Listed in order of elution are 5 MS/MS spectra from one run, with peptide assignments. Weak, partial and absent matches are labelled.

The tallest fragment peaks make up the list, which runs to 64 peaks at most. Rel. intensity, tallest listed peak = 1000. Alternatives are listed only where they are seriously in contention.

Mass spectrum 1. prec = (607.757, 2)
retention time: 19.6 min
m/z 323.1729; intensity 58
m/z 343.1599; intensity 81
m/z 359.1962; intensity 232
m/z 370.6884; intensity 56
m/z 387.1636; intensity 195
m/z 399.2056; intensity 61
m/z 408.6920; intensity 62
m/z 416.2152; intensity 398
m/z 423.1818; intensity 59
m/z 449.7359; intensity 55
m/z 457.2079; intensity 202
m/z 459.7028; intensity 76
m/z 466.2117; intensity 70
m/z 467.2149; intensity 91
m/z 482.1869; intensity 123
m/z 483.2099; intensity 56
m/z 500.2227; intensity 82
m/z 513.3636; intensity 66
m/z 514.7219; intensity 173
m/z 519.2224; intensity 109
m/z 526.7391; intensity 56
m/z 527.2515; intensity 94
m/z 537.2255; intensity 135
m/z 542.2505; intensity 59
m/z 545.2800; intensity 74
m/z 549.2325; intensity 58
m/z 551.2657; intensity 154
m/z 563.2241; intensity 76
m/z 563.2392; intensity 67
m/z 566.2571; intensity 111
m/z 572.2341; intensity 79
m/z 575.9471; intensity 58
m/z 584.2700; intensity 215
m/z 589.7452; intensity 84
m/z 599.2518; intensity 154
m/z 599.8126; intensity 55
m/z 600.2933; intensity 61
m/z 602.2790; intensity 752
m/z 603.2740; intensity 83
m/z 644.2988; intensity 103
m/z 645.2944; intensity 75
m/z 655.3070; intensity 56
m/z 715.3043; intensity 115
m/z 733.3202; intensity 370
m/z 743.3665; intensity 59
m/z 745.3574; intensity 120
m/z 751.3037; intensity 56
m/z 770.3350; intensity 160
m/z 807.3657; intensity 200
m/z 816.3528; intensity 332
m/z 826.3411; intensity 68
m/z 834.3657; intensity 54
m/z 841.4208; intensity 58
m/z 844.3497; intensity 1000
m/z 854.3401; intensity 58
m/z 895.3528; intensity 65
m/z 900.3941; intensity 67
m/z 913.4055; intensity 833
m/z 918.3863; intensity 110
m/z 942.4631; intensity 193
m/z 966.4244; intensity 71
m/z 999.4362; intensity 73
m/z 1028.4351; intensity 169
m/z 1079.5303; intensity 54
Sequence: no confident match

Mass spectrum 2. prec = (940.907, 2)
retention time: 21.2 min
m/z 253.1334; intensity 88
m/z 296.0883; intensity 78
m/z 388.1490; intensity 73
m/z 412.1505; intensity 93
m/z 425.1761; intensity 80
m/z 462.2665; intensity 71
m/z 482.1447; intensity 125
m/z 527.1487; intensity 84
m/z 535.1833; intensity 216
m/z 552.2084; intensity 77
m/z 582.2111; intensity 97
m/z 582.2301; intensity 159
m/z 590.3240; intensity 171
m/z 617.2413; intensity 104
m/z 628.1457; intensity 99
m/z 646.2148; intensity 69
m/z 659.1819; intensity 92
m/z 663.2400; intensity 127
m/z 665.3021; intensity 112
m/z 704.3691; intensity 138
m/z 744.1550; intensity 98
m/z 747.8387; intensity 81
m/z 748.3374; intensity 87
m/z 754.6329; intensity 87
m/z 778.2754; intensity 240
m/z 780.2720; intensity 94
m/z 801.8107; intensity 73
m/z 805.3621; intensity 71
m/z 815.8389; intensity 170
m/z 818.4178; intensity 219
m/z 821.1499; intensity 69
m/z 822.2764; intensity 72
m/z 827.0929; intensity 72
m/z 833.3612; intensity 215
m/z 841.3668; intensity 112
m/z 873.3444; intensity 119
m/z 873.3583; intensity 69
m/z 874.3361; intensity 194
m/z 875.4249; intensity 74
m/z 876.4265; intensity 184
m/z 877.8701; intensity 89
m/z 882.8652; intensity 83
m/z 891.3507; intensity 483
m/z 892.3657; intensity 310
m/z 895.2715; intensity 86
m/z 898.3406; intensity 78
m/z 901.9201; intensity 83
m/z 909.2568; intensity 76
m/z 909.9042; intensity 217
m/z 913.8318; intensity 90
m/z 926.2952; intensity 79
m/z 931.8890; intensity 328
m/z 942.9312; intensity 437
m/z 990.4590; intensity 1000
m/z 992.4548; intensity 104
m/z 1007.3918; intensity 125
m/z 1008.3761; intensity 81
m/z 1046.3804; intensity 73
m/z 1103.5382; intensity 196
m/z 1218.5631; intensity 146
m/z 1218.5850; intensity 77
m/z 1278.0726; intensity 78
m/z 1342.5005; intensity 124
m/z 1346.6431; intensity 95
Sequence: SQGDM[Oxidation]QDLN[Deamidated]GNNQSVTR, probability 70%; alternatively SQGDM[Oxidation]QDLNGN[Deamidated]NQSVTR, probability 15%; alternatively anything else, probability 15%
Ions assigned for the leading candidate:
m/z 253.1334; intensity 88; ann ?
m/z 296.0883; intensity 78; ann ?
m/z 388.1490; intensity 73; ann b4
m/z 412.1505; intensity 93; ann ?
m/z 425.1761; intensity 80; ann ?
m/z 462.2665; intensity 71; ann y4
m/z 482.1447; intensity 125; ann ?
m/z 527.1487; intensity 84; ann ?
m/z 535.1833; intensity 216; ann b5
m/z 552.2084; intensity 77; ann ?
m/z 582.2111; intensity 97; ann ?
m/z 582.2301; intensity 159; ann ?
m/z 590.3240; intensity 171; ann y5
m/z 617.2413; intensity 104; ann ?
m/z 628.1457; intensity 99; ann ?
m/z 646.2148; intensity 69; ann b6-NH3
m/z 659.1819; intensity 92; ann ?
m/z 663.2400; intensity 127; ann b6
m/z 665.3021; intensity 112; ann y12-NH3++
m/z 704.3691; intensity 138; ann y6
m/z 744.1550; intensity 98; ann ?
m/z 747.8387; intensity 81; ann ?
m/z 748.3374; intensity 87; ann ?
m/z 754.6329; intensity 87; ann ?
m/z 778.2754; intensity 240; ann b7
m/z 780.2720; intensity 94; ann ?
m/z 801.8107; intensity 73; ann ?
m/z 805.3621; intensity 71; ann ?
m/z 815.8389; intensity 170; ann ?
m/z 818.4178; intensity 219; ann y7
m/z 821.1499; intensity 69; ann ?
m/z 822.2764; intensity 72; ann ?
m/z 827.0929; intensity 72; ann ?
m/z 833.3612; intensity 215; ann y15++
m/z 841.3668; intensity 112; ann ?
m/z 873.3444; intensity 119; ann b8-H2O
m/z 873.3583; intensity 69; ann ?
m/z 874.3361; intensity 194; ann b8-NH3
m/z 875.4249; intensity 74; ann y8
m/z 876.4265; intensity 184; ann ?
m/z 877.8701; intensity 89; ann ?
m/z 882.8652; intensity 83; ann ?
m/z 891.3507; intensity 483; ann b8
m/z 892.3657; intensity 310; ann ?
m/z 895.2715; intensity 86; ann ?
m/z 898.3406; intensity 78; ann ?
m/z 901.9201; intensity 83; ann ?
m/z 909.2568; intensity 76; ann ?
m/z 909.9042; intensity 217; ann ?
m/z 913.8318; intensity 90; ann ?
m/z 926.2952; intensity 79; ann ?
m/z 931.8890; intensity 328; ann parent-H2O++
m/z 942.9312; intensity 437; ann ?
m/z 990.4590; intensity 1000; ann y9
m/z 992.4548; intensity 104; ann ?
m/z 1007.3918; intensity 125; ann ?
m/z 1008.3761; intensity 81; ann ?
m/z 1046.3804; intensity 73; ann b10-NH3
m/z 1103.5382; intensity 196; ann y10
m/z 1218.5631; intensity 146; ann y11
m/z 1218.5850; intensity 77; ann ?
m/z 1278.0726; intensity 78; ann ?
m/z 1342.5005; intensity 124; ann ?
m/z 1346.6431; intensity 95; ann y12

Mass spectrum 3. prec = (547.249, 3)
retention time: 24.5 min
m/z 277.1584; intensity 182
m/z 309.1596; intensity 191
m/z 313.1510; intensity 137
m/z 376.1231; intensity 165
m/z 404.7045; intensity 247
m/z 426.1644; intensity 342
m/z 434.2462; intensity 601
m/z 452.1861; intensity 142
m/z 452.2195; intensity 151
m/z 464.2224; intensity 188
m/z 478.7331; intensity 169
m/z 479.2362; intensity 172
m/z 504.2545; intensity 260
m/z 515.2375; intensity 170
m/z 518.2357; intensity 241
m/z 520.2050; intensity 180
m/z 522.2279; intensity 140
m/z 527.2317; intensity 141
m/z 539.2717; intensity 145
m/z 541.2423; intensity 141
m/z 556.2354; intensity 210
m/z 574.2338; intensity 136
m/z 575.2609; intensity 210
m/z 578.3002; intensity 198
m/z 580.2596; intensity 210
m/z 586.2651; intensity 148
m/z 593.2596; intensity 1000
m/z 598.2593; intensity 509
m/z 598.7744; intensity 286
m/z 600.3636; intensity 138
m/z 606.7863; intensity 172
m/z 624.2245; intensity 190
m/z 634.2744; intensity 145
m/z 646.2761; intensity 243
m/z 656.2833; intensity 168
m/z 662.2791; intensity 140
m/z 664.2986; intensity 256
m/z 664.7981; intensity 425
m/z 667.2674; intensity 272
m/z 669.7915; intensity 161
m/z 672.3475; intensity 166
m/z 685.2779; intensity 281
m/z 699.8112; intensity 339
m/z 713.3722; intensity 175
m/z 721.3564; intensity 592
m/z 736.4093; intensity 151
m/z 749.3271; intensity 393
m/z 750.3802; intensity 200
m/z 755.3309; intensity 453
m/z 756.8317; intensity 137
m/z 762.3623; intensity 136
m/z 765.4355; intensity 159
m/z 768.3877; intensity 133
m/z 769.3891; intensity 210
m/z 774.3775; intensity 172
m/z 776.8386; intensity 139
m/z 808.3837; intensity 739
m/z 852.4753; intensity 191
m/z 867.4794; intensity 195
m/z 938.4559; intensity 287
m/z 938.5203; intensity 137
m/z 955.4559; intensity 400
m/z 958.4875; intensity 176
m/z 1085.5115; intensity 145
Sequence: SAT[Dehydrated]ADQEFSKEDMAK, probability 55%; alternatively S[Dehydrated]ATADQEFSKEDMAK, probability 35%; alternatively anything else, probability 10%
Ions assigned for the leading candidate:
m/z 277.1584; intensity 182; ann ?
m/z 309.1596; intensity 191; ann ?
m/z 313.1510; intensity 137; ann b4
m/z 376.1231; intensity 165; ann ?
m/z 404.7045; intensity 247; ann y7++
m/z 426.1644; intensity 342; ann ?
m/z 434.2462; intensity 601; ann ?
m/z 452.1861; intensity 142; ann ?
m/z 452.2195; intensity 151; ann ?
m/z 464.2224; intensity 188; ann y4
m/z 478.7331; intensity 169; ann ?
m/z 479.2362; intensity 172; ann ?
m/z 504.2545; intensity 260; ann ?
m/z 515.2375; intensity 170; ann b10-H2O++
m/z 518.2357; intensity 241; ann y14+++
m/z 520.2050; intensity 180; ann int(DQEF)
m/z 522.2279; intensity 140; ann ?
m/z 527.2317; intensity 141; ann ?
m/z 539.2717; intensity 145; ann ?
m/z 541.2423; intensity 141; ann parent-H2O+++
m/z 556.2354; intensity 210; ann b6
m/z 574.2338; intensity 136; ann ?
m/z 575.2609; intensity 210; ann y5-H2O
m/z 578.3002; intensity 198; ann ?
m/z 580.2596; intensity 210; ann b11-NH3++
m/z 586.2651; intensity 148; ann ?
m/z 593.2596; intensity 1000; ann y5
m/z 598.2593; intensity 509; ann y10-NH3++
m/z 598.7744; intensity 286; ann ?
m/z 600.3636; intensity 138; ann ?
m/z 606.7863; intensity 172; ann y10++
m/z 624.2245; intensity 190; ann ?
m/z 634.2744; intensity 145; ann ?
m/z 646.2761; intensity 243; ann b12++
m/z 656.2833; intensity 168; ann ?
m/z 662.2791; intensity 140; ann ?
m/z 664.2986; intensity 256; ann y11++
m/z 664.7981; intensity 425; ann ?
m/z 667.2674; intensity 272; ann b7-H2O
m/z 669.7915; intensity 161; ann ?
m/z 672.3475; intensity 166; ann ?
m/z 685.2779; intensity 281; ann b7
m/z 699.8112; intensity 339; ann y12++
m/z 713.3722; intensity 175; ann ?
m/z 721.3564; intensity 592; ann y6
m/z 736.4093; intensity 151; ann ?
m/z 749.3271; intensity 393; ann ?
m/z 750.3802; intensity 200; ann ?
m/z 755.3309; intensity 453; ann ?
m/z 756.8317; intensity 137; ann ?
m/z 762.3623; intensity 136; ann ?
m/z 765.4355; intensity 159; ann ?
m/z 768.3877; intensity 133; ann ?
m/z 769.3891; intensity 210; ann ?
m/z 774.3775; intensity 172; ann ?
m/z 776.8386; intensity 139; ann y14++
m/z 808.3837; intensity 739; ann y7
m/z 852.4753; intensity 191; ann ?
m/z 867.4794; intensity 195; ann ?
m/z 938.4559; intensity 287; ann ?
m/z 938.5203; intensity 137; ann ?
m/z 955.4559; intensity 400; ann y8
m/z 958.4875; intensity 176; ann ?
m/z 1085.5115; intensity 145; ann ?

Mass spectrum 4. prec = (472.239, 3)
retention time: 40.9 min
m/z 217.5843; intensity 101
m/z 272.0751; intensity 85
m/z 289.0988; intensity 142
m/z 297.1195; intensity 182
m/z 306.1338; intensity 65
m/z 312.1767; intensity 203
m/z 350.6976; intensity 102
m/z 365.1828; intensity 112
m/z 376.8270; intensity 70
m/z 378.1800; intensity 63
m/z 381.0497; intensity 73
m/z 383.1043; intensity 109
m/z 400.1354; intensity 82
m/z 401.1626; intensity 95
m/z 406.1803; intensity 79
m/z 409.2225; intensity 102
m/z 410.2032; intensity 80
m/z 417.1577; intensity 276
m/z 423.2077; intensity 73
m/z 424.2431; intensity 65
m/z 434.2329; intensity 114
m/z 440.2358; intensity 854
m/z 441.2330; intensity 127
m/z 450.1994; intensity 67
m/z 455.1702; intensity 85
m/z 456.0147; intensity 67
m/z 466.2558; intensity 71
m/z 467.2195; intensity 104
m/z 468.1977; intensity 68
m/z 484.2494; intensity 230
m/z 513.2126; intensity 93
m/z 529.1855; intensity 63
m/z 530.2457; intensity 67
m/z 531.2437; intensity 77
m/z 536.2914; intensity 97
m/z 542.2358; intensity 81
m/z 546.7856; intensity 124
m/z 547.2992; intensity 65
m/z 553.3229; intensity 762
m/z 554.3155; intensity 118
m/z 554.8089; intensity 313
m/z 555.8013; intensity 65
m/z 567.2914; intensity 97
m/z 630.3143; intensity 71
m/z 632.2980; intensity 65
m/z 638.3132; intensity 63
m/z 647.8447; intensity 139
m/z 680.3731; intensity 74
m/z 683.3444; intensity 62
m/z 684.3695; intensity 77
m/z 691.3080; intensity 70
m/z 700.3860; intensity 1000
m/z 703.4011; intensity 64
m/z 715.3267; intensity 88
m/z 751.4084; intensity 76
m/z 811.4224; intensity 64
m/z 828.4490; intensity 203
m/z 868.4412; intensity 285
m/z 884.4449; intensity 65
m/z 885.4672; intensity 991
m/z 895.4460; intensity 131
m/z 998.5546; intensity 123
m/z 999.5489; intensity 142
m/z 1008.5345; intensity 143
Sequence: C[Propionamide]NQLGQFLQHR, probability 99%
Calculated mass: 1413.6936 Da
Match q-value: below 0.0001
Termini: one end was not made by the enzyme
Ions assigned:
m/z 217.5843; intensity 101; ann ?
m/z 272.0751; intensity 85; ann b2-NH3
m/z 289.0988; intensity 142; ann b2
m/z 297.1195; intensity 182; ann ?
m/z 306.1338; intensity 65; ann ?
m/z 312.1767; intensity 203; ann y2
m/z 350.6976; intensity 102; ann y5++
m/z 365.1828; intensity 112; ann ?
m/z 376.8270; intensity 70; ann ?
m/z 378.1800; intensity 63; ann ?
m/z 381.0497; intensity 73; ann ?
m/z 383.1043; intensity 109; ann ?
m/z 400.1354; intensity 82; ann b3-NH3
m/z 401.1626; intensity 95; ann ?
m/z 406.1803; intensity 79; ann ?
m/z 409.2225; intensity 102; ann ?
m/z 410.2032; intensity 80; ann ?
m/z 417.1577; intensity 276; ann b3
m/z 423.2077; intensity 73; ann y3-NH3
m/z 424.2431; intensity 65; ann ?
m/z 434.2329; intensity 114; ann ?
m/z 440.2358; intensity 854; ann y3
m/z 441.2330; intensity 127; ann ?
m/z 450.1994; intensity 67; ann ?
m/z 455.1702; intensity 85; ann ?
m/z 456.0147; intensity 67; ann ?
m/z 466.2558; intensity 71; ann ?
m/z 467.2195; intensity 104; ann ?
m/z 468.1977; intensity 68; ann ?
m/z 484.2494; intensity 230; ann ?
m/z 513.2126; intensity 93; ann b4-NH3
m/z 529.1855; intensity 63; ann ?
m/z 530.2457; intensity 67; ann b4
m/z 531.2437; intensity 77; ann ?
m/z 536.2914; intensity 97; ann y4-NH3
m/z 542.2358; intensity 81; ann ?
m/z 546.7856; intensity 124; ann ?
m/z 547.2992; intensity 65; ann ?
m/z 553.3229; intensity 762; ann y4
m/z 554.3155; intensity 118; ann ?
m/z 554.8089; intensity 313; ann ?
m/z 555.8013; intensity 65; ann ?
m/z 567.2914; intensity 97; ann ?
m/z 630.3143; intensity 71; ann ?
m/z 632.2980; intensity 65; ann ?
m/z 638.3132; intensity 63; ann ?
m/z 647.8447; intensity 139; ann ?
m/z 680.3731; intensity 74; ann ?
m/z 683.3444; intensity 62; ann ?
m/z 684.3695; intensity 77; ann ?
m/z 691.3080; intensity 70; ann ?
m/z 700.3860; intensity 1000; ann y5
m/z 703.4011; intensity 64; ann ?
m/z 715.3267; intensity 88; ann b6
m/z 751.4084; intensity 76; ann ?
m/z 811.4224; intensity 64; ann y6-NH3
m/z 828.4490; intensity 203; ann y6
m/z 868.4412; intensity 285; ann y7-NH3
m/z 884.4449; intensity 65; ann ?
m/z 885.4672; intensity 991; ann y7
m/z 895.4460; intensity 131; ann ?
m/z 998.5546; intensity 123; ann y8
m/z 999.5489; intensity 142; ann ?
m/z 1008.5345; intensity 143; ann ?

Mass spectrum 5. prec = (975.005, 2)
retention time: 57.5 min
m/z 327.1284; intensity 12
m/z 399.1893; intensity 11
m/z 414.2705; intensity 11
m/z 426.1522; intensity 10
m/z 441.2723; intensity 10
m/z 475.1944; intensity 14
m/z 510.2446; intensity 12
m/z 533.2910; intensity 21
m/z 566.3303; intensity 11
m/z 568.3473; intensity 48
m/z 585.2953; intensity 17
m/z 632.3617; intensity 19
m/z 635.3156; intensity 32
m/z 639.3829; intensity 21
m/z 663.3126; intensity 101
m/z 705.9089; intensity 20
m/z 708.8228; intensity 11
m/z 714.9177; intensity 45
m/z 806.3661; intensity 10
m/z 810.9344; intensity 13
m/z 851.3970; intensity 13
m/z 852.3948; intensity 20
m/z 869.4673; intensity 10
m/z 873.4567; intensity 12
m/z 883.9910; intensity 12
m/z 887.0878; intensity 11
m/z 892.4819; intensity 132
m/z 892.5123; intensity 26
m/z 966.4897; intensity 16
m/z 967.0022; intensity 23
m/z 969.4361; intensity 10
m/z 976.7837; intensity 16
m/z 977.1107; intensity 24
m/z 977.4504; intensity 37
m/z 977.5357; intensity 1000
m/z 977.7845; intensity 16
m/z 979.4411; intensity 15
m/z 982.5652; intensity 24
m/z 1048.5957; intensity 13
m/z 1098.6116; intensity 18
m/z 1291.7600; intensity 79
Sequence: EAELAAHEPAIQGVLDTGK, probability 55%; alternatively anything else, probability 45%
Ions assigned:
m/z 327.1284; intensity 12; ann ?
m/z 399.1893; intensity 11; ann ?
m/z 414.2705; intensity 11; ann ?
m/z 426.1522; intensity 10; ann ?
m/z 441.2723; intensity 10; ann ?
m/z 475.1944; intensity 14; ann ?
m/z 510.2446; intensity 12; ann b10++
m/z 533.2910; intensity 21; ann y5
m/z 566.3303; intensity 11; ann ?
m/z 568.3473; intensity 48; ann ?
m/z 585.2953; intensity 17; ann b6
m/z 632.3617; intensity 19; ann y6
m/z 635.3156; intensity 32; ann ?
m/z 639.3829; intensity 21; ann ?
m/z 663.3126; intensity 101; ann ?
m/z 705.9089; intensity 20; ann ?
m/z 708.8228; intensity 11; ann ?
m/z 714.9177; intensity 45; ann ?
m/z 806.3661; intensity 10; ann ?
m/z 810.9344; intensity 13; ann ?
m/z 851.3970; intensity 13; ann b8
m/z 852.3948; intensity 20; ann ?
m/z 869.4673; intensity 10; ann ?
m/z 873.4567; intensity 12; ann ?
m/z 883.9910; intensity 12; ann ?
m/z 887.0878; intensity 11; ann ?
m/z 892.4819; intensity 132; ann ?
m/z 892.5123; intensity 26; ann ?
m/z 966.4897; intensity 16; ann parent-NH3++
m/z 967.0022; intensity 23; ann ?
m/z 969.4361; intensity 10; ann ?
m/z 976.7837; intensity 16; ann ?
m/z 977.1107; intensity 24; ann ?
m/z 977.4504; intensity 37; ann ?
m/z 977.5357; intensity 1000; ann ?
m/z 977.7845; intensity 16; ann ?
m/z 979.4411; intensity 15; ann ?
m/z 982.5652; intensity 24; ann ?
m/z 1048.5957; intensity 13; ann ?
m/z 1098.6116; intensity 18; ann y11
m/z 1291.7600; intensity 79; ann ?

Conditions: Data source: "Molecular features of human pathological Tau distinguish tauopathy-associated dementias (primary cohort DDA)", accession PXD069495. Source organism: Homo sapiens. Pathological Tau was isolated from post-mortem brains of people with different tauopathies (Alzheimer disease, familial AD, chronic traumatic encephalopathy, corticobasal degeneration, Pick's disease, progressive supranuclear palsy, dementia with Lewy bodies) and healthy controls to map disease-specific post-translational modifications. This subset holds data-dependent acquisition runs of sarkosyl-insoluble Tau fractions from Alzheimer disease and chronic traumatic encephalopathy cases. Recorded for this sample: material: cerebral cortex; clinical group: chronic traumatic encephalopathy; extract: sarkosyl-insoluble fraction. Enzyme: trypsin. Spectra were acquired on timsTOF Pro.